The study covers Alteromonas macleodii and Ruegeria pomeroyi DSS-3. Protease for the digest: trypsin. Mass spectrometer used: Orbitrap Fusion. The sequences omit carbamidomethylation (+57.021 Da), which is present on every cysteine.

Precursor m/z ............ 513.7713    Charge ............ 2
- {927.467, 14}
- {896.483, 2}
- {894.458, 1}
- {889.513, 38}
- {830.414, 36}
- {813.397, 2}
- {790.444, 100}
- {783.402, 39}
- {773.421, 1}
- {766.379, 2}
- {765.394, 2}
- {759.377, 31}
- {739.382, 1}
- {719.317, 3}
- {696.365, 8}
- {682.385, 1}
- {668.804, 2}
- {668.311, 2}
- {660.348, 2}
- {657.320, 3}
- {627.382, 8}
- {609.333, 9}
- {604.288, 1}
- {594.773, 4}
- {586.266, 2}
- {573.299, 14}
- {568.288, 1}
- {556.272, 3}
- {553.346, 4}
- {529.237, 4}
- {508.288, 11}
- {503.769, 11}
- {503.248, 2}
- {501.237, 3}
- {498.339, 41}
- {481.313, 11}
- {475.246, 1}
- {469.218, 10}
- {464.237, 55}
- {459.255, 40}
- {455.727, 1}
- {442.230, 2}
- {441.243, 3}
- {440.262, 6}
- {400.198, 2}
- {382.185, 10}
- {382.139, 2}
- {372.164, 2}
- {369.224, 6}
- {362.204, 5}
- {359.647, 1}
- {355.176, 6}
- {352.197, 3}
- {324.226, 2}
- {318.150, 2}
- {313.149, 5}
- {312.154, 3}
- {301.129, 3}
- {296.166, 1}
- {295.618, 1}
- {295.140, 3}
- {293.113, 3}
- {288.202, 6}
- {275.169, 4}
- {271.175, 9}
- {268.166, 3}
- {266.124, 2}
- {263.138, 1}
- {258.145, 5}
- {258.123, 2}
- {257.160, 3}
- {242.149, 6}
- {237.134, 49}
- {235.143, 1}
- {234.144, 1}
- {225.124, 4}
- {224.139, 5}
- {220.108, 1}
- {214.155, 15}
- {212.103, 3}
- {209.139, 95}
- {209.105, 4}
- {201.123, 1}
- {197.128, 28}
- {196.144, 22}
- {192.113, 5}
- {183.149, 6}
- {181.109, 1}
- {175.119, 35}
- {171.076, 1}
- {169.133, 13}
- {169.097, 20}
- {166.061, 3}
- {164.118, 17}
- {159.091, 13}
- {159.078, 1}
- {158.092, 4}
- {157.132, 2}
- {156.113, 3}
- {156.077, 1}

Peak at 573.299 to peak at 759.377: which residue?
Delta = 186.078; match: tryptophan (W) (residue mass 186.079).

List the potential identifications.
* VPAWNPSQK | secure, 99%

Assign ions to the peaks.
159.091 -> Imm-W; 169.133 -> a2; 197.128 -> b2; 257.160 -> y2-H2O; 258.145 -> y2-NH3; 268.166 -> b3; 275.169 -> y2; 295.140 -> int PSQ-H2O; 313.149 -> int PSQ; 355.176 -> int PAW; 362.204 -> y3; 372.164 -> int AWN; 441.243 -> y4-H2O; 442.230 -> y4-NH3; 455.727 -> y8-NH3++; 459.255 -> y4; 464.237 -> y8++; 469.218 -> int PAWN; 556.272 -> y5-NH3; 568.288 -> b5; 573.299 -> y5; 759.377 -> y6; 830.414 -> y7; 927.467 -> y8
Probable co-eluting peptide: HVYEPIIR [z=2] - 175.119 -> y1; 237.134 -> b2; 288.202 -> y2; 400.198 -> b3; 498.339 -> y4; 529.237 -> b4; 627.382 -> y5; 790.444 -> y6; 889.513 -> y7